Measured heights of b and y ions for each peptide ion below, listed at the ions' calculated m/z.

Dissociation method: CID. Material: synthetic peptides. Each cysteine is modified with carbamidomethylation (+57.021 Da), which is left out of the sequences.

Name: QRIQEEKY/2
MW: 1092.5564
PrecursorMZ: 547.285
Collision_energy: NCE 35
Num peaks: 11
182.081 14 y1
310.176 34 y2
392.701 7 b6(2+)
398.251 2 b3
439.219 18 y3
456.749 70 b7(2+)
483.256 8 y7(2+)
526.310 6 b4
568.261 1 y4
784.395 100 b6
912.490 34 b7

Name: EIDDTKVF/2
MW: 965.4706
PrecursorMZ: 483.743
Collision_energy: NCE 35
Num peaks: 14
166.086 100 y1
243.134 7 b2
265.155 28 y2
362.679 13 y6(2+)
393.250 46 y3
401.203 32 b7(2+)
419.221 6 y7(2+)
473.188 6 b4
494.297 21 y4
574.235 7 b5
609.324 11 y5
702.330 6 b6
724.351 38 y6
801.399 32 b7

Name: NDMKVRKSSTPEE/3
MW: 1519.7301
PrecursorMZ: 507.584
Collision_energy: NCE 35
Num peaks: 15
148.060 5 y1
230.077 4 b2
361.118 2 b3
374.156 11 y3
436.742 1 b7(2+)
475.203 2 y4
480.258 2 b8(2+)
489.213 1 b4
574.298 21 b10(2+)
580.817 3 y10(2+)
588.281 1 b5
622.824 11 b11(2+)
646.337 17 y11(2+)
687.346 100 b12(2+)
703.851 7 y12(2+)

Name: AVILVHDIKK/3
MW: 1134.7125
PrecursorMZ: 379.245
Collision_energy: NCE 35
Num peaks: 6
171.113 8 b2
284.197 1 b3
370.227 4 y6(2+)
426.769 8 y7(2+)
483.311 100 y8(2+)
532.845 3 y9(2+)

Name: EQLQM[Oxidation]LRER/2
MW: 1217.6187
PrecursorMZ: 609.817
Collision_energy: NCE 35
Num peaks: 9
175.119 9 y1
304.162 9 y2
481.266 14 y7(2+)
522.761 5 b8(2+)
545.295 100 y8(2+)
573.347 9 y4
720.382 5 y5
915.472 9 b7
1044.514 32 b8

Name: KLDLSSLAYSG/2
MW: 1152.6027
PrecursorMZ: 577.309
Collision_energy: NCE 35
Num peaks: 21
163.071 3 y2
242.186 2 b2
322.684 1 b6(2+)
326.135 22 y3
357.213 3 b3
379.226 9 b7(2+)
397.172 9 y4
414.745 3 b8(2+)
470.297 16 b4
496.277 34 b9(2+)
510.256 6 y5
539.793 84 b10(2+)
557.329 12 b5
597.288 6 y6
644.361 6 b6
684.320 9 y7
757.445 28 b7
797.404 3 y8
828.483 66 b8
912.431 4 y9
991.546 100 b9

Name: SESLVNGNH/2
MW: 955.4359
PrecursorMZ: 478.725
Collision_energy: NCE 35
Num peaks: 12
217.082 44 b2
270.120 6 y2
304.114 28 b3
327.141 17 y3
370.688 22 y7(2+)
417.198 22 b4
441.184 78 y4
516.266 33 b5
540.253 56 y5
630.309 6 b6
653.337 11 y6
740.369 100 y7

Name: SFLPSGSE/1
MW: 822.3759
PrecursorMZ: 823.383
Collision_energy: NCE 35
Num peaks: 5
379.146 1 y4
476.199 100 y5
532.277 1 b5
589.283 24 y6
676.330 10 b7

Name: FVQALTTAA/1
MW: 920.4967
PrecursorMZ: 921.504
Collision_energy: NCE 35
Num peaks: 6
446.240 2 b4
547.309 3 y6
559.324 10 b5
660.372 12 b6
761.419 15 b7
832.456 100 b8